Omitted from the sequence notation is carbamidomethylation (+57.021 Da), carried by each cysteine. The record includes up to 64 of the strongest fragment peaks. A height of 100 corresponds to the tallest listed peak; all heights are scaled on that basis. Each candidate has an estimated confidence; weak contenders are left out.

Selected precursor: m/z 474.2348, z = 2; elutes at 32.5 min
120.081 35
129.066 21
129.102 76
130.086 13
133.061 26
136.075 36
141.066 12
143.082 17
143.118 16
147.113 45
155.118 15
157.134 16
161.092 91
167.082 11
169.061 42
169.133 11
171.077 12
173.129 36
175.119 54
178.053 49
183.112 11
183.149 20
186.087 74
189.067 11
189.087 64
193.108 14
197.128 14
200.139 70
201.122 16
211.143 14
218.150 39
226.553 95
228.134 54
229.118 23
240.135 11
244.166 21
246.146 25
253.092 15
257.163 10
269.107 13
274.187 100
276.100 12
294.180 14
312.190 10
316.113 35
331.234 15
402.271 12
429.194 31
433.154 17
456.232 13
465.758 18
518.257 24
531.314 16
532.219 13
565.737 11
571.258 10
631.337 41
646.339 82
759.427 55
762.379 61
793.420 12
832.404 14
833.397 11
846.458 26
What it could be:
#1 GQMLEDVR (confidence 99%)
Modified residues: none
Calculated monoisotopic mass: 946.4542 Da
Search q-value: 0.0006
Source protein: 2-oxoacid:ferredoxin oxidoreductase, alpha subunit (Ferpe_0349, H9UAE7)
Species: Fervidobacterium pennivorans
Peptide ends: one end was not made by the enzyme
Order taken from the database: G1-Q2, E5-D6
Explained peaks:
175.119 y1
274.187 y2
518.257 y4
631.337 y5
762.379 y6
186.087 b2
257.163 y2-NH3
169.061 b2-NH3

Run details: The sample under study is from Fervidobacterium pennivorans DSM 9078. The sample: strain: DSM 9078; genome: CP003260. The peptides come from proteins digested with trypsin. Instrument = Orbitrap Exploris 480.